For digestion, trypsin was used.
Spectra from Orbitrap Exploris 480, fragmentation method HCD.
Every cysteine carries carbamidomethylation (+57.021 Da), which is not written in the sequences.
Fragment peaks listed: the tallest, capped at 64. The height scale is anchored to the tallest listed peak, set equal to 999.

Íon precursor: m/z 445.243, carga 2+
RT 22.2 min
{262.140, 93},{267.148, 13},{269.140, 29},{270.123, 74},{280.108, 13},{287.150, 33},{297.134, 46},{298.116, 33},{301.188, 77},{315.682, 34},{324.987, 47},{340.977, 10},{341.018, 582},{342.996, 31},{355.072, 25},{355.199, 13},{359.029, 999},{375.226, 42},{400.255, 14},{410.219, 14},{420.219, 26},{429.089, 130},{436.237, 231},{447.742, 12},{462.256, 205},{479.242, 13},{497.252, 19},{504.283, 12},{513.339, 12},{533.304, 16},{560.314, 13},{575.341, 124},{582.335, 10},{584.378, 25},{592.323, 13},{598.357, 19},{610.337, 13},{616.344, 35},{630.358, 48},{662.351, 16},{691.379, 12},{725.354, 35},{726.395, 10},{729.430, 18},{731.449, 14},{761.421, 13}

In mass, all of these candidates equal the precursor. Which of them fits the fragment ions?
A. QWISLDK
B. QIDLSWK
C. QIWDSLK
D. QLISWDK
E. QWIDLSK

Chosen: A (QWISLDK). The counts of b and y ions that match are 5 for A, 3 for B, 2 for C, 2 for D and 3 for E.

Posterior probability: 99%
Peak assignments: 262.140: y2, 287.150: a2, 297.134: b2-H2O, 298.116: b2-NH3, 375.226: y3, 410.219: b3-H2O, 436.237: prec-H2O 2+, 462.256: y4, 497.252: b4-H2O, 575.341: y5, 610.337: b5-H2O, 761.421: y6